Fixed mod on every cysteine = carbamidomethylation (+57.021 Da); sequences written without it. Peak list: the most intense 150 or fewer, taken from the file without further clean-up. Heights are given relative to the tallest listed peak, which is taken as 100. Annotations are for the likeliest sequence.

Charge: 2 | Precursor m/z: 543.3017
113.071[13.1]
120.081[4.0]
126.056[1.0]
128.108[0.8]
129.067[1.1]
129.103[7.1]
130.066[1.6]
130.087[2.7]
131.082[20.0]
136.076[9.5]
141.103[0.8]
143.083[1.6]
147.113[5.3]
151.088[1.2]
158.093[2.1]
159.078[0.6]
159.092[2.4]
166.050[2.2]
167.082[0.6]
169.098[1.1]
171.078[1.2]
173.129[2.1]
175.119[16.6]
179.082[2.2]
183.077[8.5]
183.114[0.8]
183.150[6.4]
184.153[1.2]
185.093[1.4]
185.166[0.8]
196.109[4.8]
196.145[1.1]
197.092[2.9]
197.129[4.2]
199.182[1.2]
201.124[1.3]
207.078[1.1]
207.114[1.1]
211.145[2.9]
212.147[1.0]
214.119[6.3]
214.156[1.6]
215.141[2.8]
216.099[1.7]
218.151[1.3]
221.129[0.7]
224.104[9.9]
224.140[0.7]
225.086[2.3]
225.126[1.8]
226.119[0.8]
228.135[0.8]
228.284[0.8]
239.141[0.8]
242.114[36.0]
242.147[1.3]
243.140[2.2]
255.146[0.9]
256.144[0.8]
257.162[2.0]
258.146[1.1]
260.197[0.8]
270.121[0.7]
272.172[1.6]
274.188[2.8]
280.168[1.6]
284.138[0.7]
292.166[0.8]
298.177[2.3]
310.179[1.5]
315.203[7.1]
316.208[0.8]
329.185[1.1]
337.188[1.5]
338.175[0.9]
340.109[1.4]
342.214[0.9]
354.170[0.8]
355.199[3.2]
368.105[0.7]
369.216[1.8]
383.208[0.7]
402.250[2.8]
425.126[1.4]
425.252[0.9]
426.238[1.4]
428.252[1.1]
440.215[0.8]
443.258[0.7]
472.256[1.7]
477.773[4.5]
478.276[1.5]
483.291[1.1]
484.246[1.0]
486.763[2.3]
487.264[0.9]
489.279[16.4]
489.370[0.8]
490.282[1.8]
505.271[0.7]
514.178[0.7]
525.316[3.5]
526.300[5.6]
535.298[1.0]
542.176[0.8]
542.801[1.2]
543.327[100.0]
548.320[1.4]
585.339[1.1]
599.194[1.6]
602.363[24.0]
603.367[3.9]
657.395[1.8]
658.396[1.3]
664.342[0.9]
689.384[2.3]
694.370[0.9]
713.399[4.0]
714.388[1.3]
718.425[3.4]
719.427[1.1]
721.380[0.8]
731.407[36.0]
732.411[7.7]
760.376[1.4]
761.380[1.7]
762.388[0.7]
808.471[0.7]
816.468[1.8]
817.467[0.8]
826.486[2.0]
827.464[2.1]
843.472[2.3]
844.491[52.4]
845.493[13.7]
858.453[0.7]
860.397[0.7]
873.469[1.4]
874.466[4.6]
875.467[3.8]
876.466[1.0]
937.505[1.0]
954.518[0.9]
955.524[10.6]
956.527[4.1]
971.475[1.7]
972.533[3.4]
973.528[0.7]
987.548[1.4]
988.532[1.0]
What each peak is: 175.119 [y1] | 274.188 [y2] | 402.250 [y3] | 489.279 [y4] | 602.363 [y5] | 731.407 [y6] | 844.491 [y7] | 242.114 [b2] | 355.199 [b3] | 484.246 [b4] | 158.093 [y1-NH3] | 257.162 [y2-NH3] | 472.256 [y4-NH3] | 585.339 [y5-NH3] | 713.399 [y6-H2O] | 826.486 [y7-H2O] | 827.464 [y7-NH3] | 955.524 [y8-NH3] | 477.773 [y8-H2O++] | 224.104 [b2-H2O] | 225.086 [b2-NH3] | 337.188 [b3-H2O] | 338.175 [b3-NH3] | 214.119 [a2] | 173.129 [int. LS-CO] | 183.114 [int. LS-H2O] | 201.124 [int. LS] | 216.099 [int. SQ] | 228.135 [int. QV] | 329.185 [int. LSQ] | 428.252 [int. LSQV] | 478.276 [y8-H2O++ M+1] | 490.282 [y4 M+1] | 603.367 [y5 M+1] | 732.411 [y6 M+1] | 845.493 [y7 M+1] | 956.527 [y8-NH3 M+1]
Putative peptide: [+42.0106]-AQLELSQVR [moderate]

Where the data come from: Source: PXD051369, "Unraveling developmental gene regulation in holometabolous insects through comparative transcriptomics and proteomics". Source species: Bombyx mori. Recorded for this sample: material: whole animal; time: pupa, day 3 post-pupation; stage: pupa. The peptides result from digestion with trypsin. The mass spectrometer used was Orbitrap Exploris 480, with HCD as the fragmentation method.